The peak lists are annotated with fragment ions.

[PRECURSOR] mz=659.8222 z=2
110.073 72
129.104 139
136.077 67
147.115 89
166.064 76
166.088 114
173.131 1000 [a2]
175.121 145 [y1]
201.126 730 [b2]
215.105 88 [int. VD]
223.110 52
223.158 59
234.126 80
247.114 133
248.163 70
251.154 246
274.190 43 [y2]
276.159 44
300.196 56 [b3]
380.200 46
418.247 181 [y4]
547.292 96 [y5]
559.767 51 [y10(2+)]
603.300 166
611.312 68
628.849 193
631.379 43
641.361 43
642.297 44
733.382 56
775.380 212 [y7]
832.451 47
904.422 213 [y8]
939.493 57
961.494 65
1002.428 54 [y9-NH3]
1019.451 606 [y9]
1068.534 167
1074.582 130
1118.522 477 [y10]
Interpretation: SIVDENNEGSVR
Reliability: very high, 99%
Elemental formula: C52H87N17O23; Theoretical neutral mass: 1317.6161 Da; Backbone bonds with an ion: 8 of 11; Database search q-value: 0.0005; Measured neutral mass: 1317.630 Da

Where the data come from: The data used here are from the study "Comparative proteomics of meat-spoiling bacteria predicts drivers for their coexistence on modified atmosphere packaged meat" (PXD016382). Experimental condition: material: bacterial cells; medium: meat simulation medium; time: exponential growth phase. The digest was prepared with trypsin. Mass spectrometer Q Exactive HF-X, fragmentation HCD.